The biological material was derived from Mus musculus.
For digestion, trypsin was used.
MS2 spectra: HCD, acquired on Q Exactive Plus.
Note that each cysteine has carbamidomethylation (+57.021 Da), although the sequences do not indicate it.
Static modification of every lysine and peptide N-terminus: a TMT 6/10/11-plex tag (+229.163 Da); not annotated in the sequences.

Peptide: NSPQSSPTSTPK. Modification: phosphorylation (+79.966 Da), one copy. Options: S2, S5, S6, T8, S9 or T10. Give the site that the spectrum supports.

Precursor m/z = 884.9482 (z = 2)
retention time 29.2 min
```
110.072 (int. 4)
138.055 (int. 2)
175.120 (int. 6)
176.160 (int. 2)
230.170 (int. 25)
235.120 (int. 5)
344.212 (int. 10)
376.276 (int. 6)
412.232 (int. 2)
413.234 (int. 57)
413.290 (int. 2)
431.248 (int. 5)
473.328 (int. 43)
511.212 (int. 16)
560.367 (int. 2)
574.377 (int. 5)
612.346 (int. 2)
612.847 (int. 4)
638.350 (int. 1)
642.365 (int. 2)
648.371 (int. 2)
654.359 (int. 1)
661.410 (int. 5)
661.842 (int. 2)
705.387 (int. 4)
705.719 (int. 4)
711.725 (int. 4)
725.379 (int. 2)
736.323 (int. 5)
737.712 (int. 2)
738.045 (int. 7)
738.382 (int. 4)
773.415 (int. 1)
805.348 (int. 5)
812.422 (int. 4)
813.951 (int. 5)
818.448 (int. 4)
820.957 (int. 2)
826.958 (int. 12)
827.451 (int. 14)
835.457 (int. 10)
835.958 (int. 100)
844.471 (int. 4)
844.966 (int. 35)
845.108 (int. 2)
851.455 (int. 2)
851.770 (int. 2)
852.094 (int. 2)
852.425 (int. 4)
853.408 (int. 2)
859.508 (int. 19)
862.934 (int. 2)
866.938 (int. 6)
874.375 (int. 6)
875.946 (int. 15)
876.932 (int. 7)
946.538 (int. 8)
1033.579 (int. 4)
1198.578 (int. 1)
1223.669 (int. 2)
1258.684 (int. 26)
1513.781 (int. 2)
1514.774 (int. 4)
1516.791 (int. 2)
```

site: S2 | peptide: NS[+79.9663]PQSSPTSTPK. Take b2 at 511.212, b4 at 736.323 and y10 at 1258.684: this evidence fits S2 and not S5. ion(s): b2 at 511.212, y7 at 946.538 and y10 at 1258.684 | fits: S2 | does not fit: S6. What is seen for b2 at 511.212, y6 at 859.508 and y10 at 1258.684 fits S2 and does not fit T8.

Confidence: confident
Interpreted peaks:
cleaved tag: 230.17
b1: 344.21
y1: 376.28
b2-98: 413.23
y2: 473.33
b2: 511.21
y3: 574.38
b4-98: 638.35
y4: 661.41
b5-98: 725.38
b4: 736.32
b5-18: 805.35
p-98(2+): 835.96
y6: 859.51
p-18(2+): 875.95
y7: 946.54
y8: 1033.58
y10: 1258.68